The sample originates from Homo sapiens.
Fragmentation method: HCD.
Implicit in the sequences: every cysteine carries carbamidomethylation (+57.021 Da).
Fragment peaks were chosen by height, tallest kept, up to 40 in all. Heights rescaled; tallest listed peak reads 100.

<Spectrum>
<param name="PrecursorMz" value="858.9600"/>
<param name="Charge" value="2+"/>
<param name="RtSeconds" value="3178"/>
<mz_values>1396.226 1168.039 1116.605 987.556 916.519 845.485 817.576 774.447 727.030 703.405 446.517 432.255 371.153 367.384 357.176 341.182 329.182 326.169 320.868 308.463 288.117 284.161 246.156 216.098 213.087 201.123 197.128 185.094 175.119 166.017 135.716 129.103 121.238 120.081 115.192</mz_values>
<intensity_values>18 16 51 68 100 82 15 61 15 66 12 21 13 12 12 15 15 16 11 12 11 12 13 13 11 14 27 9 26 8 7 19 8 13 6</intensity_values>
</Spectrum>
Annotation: 175.119 y1 | 197.128 b2-H2O | 201.123 IS internal | 246.156 y2 | 288.117 ETG internal | 326.169 b3-H2O | 357.176 GVEA internal | 432.255 y4 | 703.405 y7 | 774.447 y8 | 845.485 y9 | 916.519 y10 | 987.556 y11 | 1116.605 y12
Peptide: LTETGVEAAAASAISVAR
Reliability: 99%
Chemical formula: C72H125N21O27
Calculated mass: 1715.9054 Da
Error: +0.0 ppm
Organism: Homo sapiens
Order not fixed by the main ion series: L1-V6, S12-I14, S15-V16